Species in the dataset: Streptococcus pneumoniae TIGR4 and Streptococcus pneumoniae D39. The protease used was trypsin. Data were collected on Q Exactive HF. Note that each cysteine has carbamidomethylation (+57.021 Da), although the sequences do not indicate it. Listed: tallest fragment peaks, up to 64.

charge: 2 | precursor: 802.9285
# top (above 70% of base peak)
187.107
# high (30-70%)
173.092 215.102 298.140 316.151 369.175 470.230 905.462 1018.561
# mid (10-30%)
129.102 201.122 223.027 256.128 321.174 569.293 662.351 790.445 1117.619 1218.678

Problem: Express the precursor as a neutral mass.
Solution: 1603.842 Da, calculated as (m/z − 1.00728) × 2.

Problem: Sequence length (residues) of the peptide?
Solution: It contains 15 residues.

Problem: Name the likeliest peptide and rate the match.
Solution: {"DVTATVLDKNNISSK": "99%"}

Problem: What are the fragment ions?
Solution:
* 129.102 = y1-18
* 173.092 = int TA
* 187.107 = a2
* 201.122 = int VT
* 215.102 = b2
* 298.140 = b3-18
* 316.151 = b3
* 321.174 = y3
* 369.175 = b4-18
* 470.230 = b5-18
* 569.293 = b6-18
* 662.351 = y6
* 790.445 = y7
* 905.462 = y8
* 1018.561 = y9
* 1117.619 = y10
* 1218.678 = y11

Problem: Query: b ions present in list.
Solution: b2 and b3.

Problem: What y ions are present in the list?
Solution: y3, y6, y7, y8, y9, y10 and y11.

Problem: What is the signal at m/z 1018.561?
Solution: m/z 1018.561 = y9; the last 9 residues (LDKNNISSK), charge 1+.

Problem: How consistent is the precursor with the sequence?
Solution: From the calculated m/z, 802.9281, an error of +0.5 ppm follows.